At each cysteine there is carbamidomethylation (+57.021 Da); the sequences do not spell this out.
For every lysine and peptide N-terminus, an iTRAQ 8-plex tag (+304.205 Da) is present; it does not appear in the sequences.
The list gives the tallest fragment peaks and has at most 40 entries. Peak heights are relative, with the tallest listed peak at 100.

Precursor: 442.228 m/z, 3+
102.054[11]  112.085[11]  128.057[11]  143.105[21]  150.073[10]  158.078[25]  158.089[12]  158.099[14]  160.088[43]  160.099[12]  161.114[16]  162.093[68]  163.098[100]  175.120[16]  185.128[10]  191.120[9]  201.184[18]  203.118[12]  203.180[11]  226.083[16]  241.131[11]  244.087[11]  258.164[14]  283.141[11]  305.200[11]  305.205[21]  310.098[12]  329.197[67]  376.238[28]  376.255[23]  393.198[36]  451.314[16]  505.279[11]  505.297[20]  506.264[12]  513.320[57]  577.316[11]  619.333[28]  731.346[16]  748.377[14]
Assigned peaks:
m/z 175.120: y1
m/z 329.197: y3-CH4SO
m/z 376.255: b1
m/z 393.198: y3
m/z 505.297: b2
m/z 513.320: y5-CH4SO
m/z 577.316: y5
m/z 619.333: b3
m/z 731.346: b4-NH3
m/z 748.377: b4
Peptide call: AENEALAM[+15.9949]R
Estimated confidence: secure
Runners-up: none found
Explained intensity: 33%; Bond coverage: 6 of 8; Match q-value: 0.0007; Taxon: Felis catus; Neutral mass: 1323.662 Da; Order not shown by the fragments: A5-L6, A7-M8

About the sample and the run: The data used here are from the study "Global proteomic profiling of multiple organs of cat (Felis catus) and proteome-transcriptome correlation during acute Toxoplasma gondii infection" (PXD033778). The sample material stems from Felis catus. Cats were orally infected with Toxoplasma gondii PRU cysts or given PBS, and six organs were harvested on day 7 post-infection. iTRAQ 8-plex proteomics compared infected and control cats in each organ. Experimental condition: time: 7 days post-infection. Peptides were generated by digestion with trypsin. Spectrometer: TripleTOF 5600.